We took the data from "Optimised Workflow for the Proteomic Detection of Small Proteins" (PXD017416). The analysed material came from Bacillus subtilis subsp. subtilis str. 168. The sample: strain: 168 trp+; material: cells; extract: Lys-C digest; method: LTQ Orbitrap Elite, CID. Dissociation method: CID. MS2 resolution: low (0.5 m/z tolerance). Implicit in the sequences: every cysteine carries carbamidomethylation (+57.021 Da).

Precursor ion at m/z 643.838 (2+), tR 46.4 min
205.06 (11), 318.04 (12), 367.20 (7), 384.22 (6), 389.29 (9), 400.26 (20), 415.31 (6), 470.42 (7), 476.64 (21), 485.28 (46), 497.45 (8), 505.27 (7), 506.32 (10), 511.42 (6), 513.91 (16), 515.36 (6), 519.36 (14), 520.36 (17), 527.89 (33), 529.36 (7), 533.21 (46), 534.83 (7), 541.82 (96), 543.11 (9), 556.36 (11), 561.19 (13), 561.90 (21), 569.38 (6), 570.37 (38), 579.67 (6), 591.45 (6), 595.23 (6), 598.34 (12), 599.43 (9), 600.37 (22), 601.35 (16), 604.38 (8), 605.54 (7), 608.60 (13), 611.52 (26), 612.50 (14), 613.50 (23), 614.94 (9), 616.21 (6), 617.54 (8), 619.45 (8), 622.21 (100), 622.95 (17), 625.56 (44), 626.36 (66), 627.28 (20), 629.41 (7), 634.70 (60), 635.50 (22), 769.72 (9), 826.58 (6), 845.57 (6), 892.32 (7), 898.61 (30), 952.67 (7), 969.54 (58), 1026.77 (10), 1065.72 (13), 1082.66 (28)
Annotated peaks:
m/z 205.06: y_2
m/z 318.04: y_3
m/z 389.29: y_4
m/z 845.57: y_7
m/z 608.60: y_10²⁺
m/z 598.34: b_5
m/z 769.72: b_6
m/z 898.61: b_7
m/z 969.54: b_8
m/z 485.28: b_8²⁺
m/z 1082.66: b_9
m/z 541.82: b_9²⁺
m/z 952.67: b_8-NH3
m/z 1065.72: b_9-NH3
m/z 634.70: parent-H2O²⁺
Shortlist:
1. AEQLRK[Carbamyl]EALGE (85%)
2. something unlisted (15%)
Modifications: carbamylation on K6
Elemental formula: C53H91N17O20
Calculated mass: 1285.6626 Da
Share of listed intensity explained: 34%
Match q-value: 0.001
From protein: S-adenosylmethionine synthase (metK, P54419)
Species: Bacillus subtilis
Observed mass: 1285.661 Da